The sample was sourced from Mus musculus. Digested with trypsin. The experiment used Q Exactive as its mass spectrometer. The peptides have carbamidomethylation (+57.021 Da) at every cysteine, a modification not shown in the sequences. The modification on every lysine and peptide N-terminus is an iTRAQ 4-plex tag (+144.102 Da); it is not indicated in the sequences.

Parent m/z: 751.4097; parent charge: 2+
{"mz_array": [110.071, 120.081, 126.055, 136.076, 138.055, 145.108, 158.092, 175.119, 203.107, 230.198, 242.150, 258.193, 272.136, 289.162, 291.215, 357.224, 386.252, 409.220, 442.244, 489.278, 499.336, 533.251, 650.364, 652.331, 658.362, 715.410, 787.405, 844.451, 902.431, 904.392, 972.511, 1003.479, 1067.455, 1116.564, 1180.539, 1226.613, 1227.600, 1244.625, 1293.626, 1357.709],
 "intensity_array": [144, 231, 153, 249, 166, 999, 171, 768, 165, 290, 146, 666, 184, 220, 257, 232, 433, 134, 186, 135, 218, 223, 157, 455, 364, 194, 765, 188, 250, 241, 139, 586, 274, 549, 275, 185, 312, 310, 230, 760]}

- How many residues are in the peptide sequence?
  It contains 11 residues.

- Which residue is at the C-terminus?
  R (arginine).

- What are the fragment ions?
  175.119 → y1 +R
289.162 → y2 +N
658.362 → y5 +QLQ
787.405 → y6 +E
902.431 → y7 +D
1003.479 → y8 +T
1116.564 → y9 +L
1244.625 → y10 +Q
258.193 → b1 +L
386.252 → b2 +Q
499.336 → b3 +L
715.410 → b5 +TD
844.451 → b6 +E
972.511 → b7 +Q
158.092 → y1-NH3
272.136 → y2-NH3
1226.613 → y10-H2O
1227.600 → y10-NH3
230.198 → a1
242.150 → QL internal
145.108 → cleaved tag

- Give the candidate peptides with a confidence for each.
  LQLTDEQLQNR, 99%

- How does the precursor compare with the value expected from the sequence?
  Calculated m/z 751.4082 implies an error of +2.0 ppm.

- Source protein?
  von Willebrand factor A domain-containing protein 8 (Vwa8, Q8CC88), residues 556 to 566.

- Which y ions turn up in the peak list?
  y1, y2, y5, y6, y7, y8, y9 and y10.